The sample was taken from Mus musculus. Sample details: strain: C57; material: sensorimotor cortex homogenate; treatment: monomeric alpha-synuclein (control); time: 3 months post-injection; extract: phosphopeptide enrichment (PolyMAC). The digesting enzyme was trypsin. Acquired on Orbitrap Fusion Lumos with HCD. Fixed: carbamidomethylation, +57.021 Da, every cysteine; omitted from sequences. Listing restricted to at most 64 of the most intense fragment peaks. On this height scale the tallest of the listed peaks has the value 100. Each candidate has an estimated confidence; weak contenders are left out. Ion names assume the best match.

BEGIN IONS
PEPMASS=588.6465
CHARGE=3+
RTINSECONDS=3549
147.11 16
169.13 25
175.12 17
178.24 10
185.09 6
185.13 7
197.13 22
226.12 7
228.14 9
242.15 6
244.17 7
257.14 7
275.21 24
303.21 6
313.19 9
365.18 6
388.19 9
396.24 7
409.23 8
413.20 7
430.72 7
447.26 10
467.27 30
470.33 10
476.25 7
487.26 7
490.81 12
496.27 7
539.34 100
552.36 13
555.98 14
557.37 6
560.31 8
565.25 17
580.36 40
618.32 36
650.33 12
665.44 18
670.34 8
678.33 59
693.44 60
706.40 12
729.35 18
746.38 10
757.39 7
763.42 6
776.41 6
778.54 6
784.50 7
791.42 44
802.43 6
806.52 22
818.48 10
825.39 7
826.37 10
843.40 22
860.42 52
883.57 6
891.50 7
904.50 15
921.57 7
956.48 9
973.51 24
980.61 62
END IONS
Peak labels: y1+ +K 147.11, y2+ +K 275.21, y4+ +GD 447.26, y6+ +GN 618.32, y7+ +Q 746.38, y8+ +N 860.42, y8++ 430.72, y9+ +L 973.51, y9++ 487.26, b5+ 565.25, b6+ +L 678.33, b7+ +L 791.42, b8+ +L 904.50, y7-NH3+ 729.35, y7-NH3++ 365.18, y8-NH3+ 843.40, y9-NH3+ 956.48, b5-H3PO4+ 467.27, b6-H3PO4+ 580.36, b7-H3PO4+ 693.44, b8-H3PO4+ 806.52, b12-H2O++ 650.33, a7+ 763.42, precursor-H3PO4+++ 555.98, internal AL 185.13, internal LN 228.14
Possible sequences:
1. RGIS[Phospho]ALLLNQGNGDKK (very strong, 99%)
PTMs: phosphorylation on S4; Chemical formula: C71H127N24O26P; Monoisotopic mass: 1762.9091 Da; Precursor mass error: +4.9 ppm; Cleavages seen: 9 of 15; Observed mass: 1762.918 Da